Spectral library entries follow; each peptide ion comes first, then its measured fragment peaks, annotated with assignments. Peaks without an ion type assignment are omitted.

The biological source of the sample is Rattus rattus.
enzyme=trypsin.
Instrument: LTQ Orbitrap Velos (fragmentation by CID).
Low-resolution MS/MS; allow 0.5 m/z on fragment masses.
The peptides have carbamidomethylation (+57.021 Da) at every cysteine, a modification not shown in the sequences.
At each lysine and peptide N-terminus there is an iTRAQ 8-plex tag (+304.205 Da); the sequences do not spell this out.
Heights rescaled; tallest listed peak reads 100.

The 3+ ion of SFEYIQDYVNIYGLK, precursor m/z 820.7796
451.4|23(y1) 452.4|3(y1 iso1)
506.5|2(y6^2) 564.4|11(y2)
565.4|3(y2 iso1) 621.5|42(y3)
622.5|7(y3 iso1) 668.5|5(b3)
676.0|16(b8^2) 725.4|8(b9^2)
782.7|10(b10^2) 784.6|60(y4)
785.5|18(y4 iso1) 831.6|7(b4)
839.2|100(b11^2) 920.8|12(b12^2)
944.6|12(b5) 945.7|6(b5 iso1)
949.3|22(b13^2) 1005.8|5(b14^2)
1011.7|15(y6) 1012.7|4(y6 iso1)
1072.6|8(b6) 1073.7|4(b6 iso1)
1187.6|17(b7) 1188.6|7(b7 iso1)
1350.7|6(b8) 1351.8|4(b8 iso1)
1449.9|5(b9) 1450.8|5(b9 iso1)
1563.7|4(b10) 1564.8|3(b10 iso1)
P(correct): 99%

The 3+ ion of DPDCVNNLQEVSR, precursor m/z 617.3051
175.1|17(y1) 262.2|19(y2)
361.3|18(y3) 362.4|4(y3 iso1)
420.3|100(b1) 421.4|9(b1 iso1)
490.3|36(y4) 491.3|6(y4 iso1)
517.2|5(b2) 632.3|8(b3)
731.5|10(y6) 792.4|14(b4)
793.4|6(b4 iso1) 794.9|5(b11^2)
829.5|4(b12-H2O^2) 845.7|5(y7)
891.5|8(b5) 942.6|5(y8-NH3)
959.6|13(y8) 1119.6|5(b7)
1232.7|4(b8)
P(correct): 99%

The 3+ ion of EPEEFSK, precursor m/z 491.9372
269.7|13(y2^2) 343.3|28(y3^2)
395.1|16(b4^2) 398.8|14(y4-H2O^2)
433.3|7(y1-H2O) 434.3|100(b1)
435.2|9(b1 iso1) 451.4|68(y1)
452.4|10(y1 iso1) 503.3|20(b6-H2O^2 or a2)
512.0|37(b6^2 or y6-H2O^2) 520.9|39(y6^2)
538.3|69(y2) 539.3|8(y2 iso1)
660.4|24(b3) 661.3|5(b3 iso1)
667.5|9(y3-H2O) 685.5|22(y3)
686.6|5(y3 iso1) 789.5|85(b4)
790.5|16(b4 iso1) 936.6|7(b5)
P(correct): 95%

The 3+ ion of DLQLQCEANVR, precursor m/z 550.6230
175.1|3(y1) 274.3|8(y2)
331.4|11(b3^2) 374.8|16(y6^2)
388.1|51(b4^2 or y3) 420.3|29(b1)
421.4|4(b1 iso1) 429.9|9(y7-H2O^2)
438.9|13(y7^2) 451.7|9(b5^2)
459.3|23(y4) 460.4|6(y4 iso1)
495.5|27(y8^2) 505.5|3(a2)
588.3|29(y5) 589.4|7(y5 iso1)
596.5|8(b7^2) 643.5|2(b3-H2O)
661.5|100(b3) 662.4|18(b3 iso1)
689.1|6(b9^2) 738.6|28(b10^2)
748.4|75(y6) 749.4|19(y6 iso1)
774.6|19(b4) 775.6|5(b4 iso1)
859.5|5(y7-NH3) 876.5|23(y7)
877.5|9(y7 iso1) 902.6|19(b5)
903.6|7(b5 iso1) 989.6|7(y8)
990.5|3(y8 iso1)
P(correct): 99%